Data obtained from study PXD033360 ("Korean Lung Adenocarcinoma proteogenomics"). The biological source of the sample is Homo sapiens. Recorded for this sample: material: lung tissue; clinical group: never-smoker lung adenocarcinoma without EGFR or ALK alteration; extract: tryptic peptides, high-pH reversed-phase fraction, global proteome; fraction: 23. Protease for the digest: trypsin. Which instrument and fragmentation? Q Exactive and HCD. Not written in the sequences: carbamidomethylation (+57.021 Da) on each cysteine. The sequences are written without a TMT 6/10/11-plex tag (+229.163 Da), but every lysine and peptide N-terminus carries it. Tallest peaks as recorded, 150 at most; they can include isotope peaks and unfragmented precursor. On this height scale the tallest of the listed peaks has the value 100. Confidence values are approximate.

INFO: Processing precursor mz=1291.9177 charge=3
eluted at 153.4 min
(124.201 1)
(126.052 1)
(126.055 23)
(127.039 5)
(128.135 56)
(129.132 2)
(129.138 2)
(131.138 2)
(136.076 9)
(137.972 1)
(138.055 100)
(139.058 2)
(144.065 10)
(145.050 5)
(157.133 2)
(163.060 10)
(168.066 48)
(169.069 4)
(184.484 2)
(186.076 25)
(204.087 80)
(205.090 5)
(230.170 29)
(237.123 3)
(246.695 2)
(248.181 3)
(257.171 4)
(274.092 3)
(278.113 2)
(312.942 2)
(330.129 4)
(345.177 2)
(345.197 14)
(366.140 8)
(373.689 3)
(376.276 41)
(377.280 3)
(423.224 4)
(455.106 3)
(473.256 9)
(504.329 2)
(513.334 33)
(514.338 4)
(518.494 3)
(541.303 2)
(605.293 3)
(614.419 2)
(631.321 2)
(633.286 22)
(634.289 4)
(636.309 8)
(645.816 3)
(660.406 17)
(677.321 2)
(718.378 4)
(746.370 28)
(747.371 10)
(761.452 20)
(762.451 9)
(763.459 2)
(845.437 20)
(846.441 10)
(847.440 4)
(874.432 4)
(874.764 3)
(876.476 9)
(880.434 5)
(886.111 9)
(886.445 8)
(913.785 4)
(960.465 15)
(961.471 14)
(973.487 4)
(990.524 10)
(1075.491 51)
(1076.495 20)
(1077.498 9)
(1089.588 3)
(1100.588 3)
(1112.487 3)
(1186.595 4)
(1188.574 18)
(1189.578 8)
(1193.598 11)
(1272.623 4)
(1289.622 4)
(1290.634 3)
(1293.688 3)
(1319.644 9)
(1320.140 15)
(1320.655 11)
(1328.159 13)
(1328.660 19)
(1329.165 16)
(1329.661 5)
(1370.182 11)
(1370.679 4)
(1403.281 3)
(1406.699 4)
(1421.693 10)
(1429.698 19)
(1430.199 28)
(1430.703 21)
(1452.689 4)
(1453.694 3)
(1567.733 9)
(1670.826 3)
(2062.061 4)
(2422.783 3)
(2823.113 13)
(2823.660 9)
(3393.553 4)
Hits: {"DQCIVDDITYNVN(HexNAc2Hex5)DTFHK isolated at M+2": "90%"}
PTMs: an N-glycan of composition HexNAc2Hex5 on N13
Calculated mass: 3870.7281 Da
Species: Homo sapiens
Neutral mass: 3872.731 Da (M+2 peak)
Explained peaks: 128.14 reporter ion, 129.13 reporter ion, 129.14 reporter ion, 131.14 reporter ion, 136.08 imm(Y), 138.06 HexNAc fragment, 139.06 HexNAc fragment M+1, 144.07 HexNAc fragment, 168.07 HexNAc-2H2O, 169.07 HexNAc-2H2O M+1, 186.08 HexNAc-H2O, 204.09 HexNAc, 205.09 HexNAc M+1, 230.17 whole tag, 257.17 y2++, 278.11 internal-YN, 330.13 internal-VDD, 345.20 b1, 366.14 HexHexNAc, 376.28 y1, 377.28 y1 M+1, 473.26 b2, 513.33 y2, 514.34 y2 M+1, 605.29 a3, 633.29 b3, 634.29 b3 M+1, 660.41 y3, 718.38 a4, 746.37 b4, 747.37 b4 M+1, 761.45 y4, 762.45 y4 M+1, 763.46 y4 M+2, 845.44 b5, 846.44 b5 M+1, 847.44 b5 M+2, 876.48 y5, 960.47 b6, 961.47 b6 M+1, 973.49 y6-NH3, 990.52 y6, 1075.49 b7, 1076.50 b7 M+1, 1077.50 b7 M+2, 1089.59 y7, 1186.60 y8-NH3, 1188.57 b8, 1189.58 b8 M+1, 1289.62 b9, 1290.63 b9 M+1, 1328.16 Y0++, 1328.66 Y0++ M+1, 1329.17 Y0++ M+2, 1329.66 Y0++ M+3, 1429.70 Y1++, 1430.20 Y1++ M+1, 1430.70 Y1++ M+2, 1452.69 b10, 1453.69 b10 M+1